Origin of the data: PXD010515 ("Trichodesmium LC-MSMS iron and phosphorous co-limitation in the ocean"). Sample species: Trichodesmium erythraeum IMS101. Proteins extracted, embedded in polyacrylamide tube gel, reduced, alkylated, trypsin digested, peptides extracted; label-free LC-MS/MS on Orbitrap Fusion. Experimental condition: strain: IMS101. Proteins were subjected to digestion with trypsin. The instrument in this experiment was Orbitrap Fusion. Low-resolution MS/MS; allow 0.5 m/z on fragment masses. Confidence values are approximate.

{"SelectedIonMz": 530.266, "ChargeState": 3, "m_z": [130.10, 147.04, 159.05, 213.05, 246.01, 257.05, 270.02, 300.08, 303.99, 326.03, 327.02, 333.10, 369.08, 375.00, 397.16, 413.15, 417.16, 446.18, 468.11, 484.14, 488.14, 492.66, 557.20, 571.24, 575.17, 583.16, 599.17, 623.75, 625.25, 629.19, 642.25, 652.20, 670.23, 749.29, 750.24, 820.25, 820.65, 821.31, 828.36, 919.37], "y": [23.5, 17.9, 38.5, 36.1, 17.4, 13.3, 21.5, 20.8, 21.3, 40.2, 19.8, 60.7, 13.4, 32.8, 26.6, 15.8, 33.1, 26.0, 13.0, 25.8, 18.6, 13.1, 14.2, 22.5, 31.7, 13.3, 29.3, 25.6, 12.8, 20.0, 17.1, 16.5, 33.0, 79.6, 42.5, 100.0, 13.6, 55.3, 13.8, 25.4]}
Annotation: y1 +K at 147.04, y2 +W at 333.10, y3 +L at 446.18, y4 +E at 575.17, y5 +C(+71.04) at 749.29, y5^2+ at 375.00, y6 +A at 820.25, y7 +V at 919.37, b5 at 599.17, b5^2+ at 300.08, b6 +A at 670.23, b11^2+ at 629.19, y1-NH3 at 130.10, y4-H2O at 557.20, b4-H2O at 468.11, b6-H2O at 652.20, a2 at 246.01, a5 at 571.24, Imm-W at 159.05, y5 iso1 at 750.24
Suggested sequence: WSPDLAVAC(+71.04)ELWK (strong)
Modifications: propionamide on C9; Organism: Trichodesmium erythraeum; Neutral mass: 1587.776 Da